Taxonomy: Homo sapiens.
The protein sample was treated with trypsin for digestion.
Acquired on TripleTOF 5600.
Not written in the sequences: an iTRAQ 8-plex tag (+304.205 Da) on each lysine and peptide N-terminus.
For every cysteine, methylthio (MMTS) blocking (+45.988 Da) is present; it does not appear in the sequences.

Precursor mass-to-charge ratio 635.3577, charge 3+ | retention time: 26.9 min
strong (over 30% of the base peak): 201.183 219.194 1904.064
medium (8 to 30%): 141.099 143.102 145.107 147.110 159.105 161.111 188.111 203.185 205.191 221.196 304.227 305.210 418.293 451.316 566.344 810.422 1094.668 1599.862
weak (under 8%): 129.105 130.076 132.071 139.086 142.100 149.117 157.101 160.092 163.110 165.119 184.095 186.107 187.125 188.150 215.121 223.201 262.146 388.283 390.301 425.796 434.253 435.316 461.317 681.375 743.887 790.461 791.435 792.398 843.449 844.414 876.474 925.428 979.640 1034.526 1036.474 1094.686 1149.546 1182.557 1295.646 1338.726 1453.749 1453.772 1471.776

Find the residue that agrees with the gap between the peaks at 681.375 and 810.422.
Taking the difference yields 129.047, in agreement with glutamate (E), residue mass 129.043.

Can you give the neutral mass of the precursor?
Neutral mass: 1903.051 Da; formula: (m/z − 1.00728) × 3.

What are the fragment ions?
1904.064,parent+
418.293,b(1)+
305.210,whole tag
451.316,y(1)+
566.344,y(2)+
1094.668,b(4)+
810.422,y(4)+
390.301,a(1)+
743.887,y(7)++
1453.772,b(7)+
1338.726,b(6)+
1036.474,y(6)-H2O+
425.796,b(2)++
681.375,y(3)+
979.640,b(3)+
792.398,y(4)-H2O+
925.428,y(5)+

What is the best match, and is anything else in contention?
{"IKEDEDDK": "almost certain, 99%"}

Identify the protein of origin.
Putative endoplasmin-like protein (HSP90B2P, Q58FF3), residues 340 to 347 (other genes whose proteins hold it: 1).

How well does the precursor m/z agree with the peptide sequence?
Expected m/z 635.3628; deviation -8.1 ppm.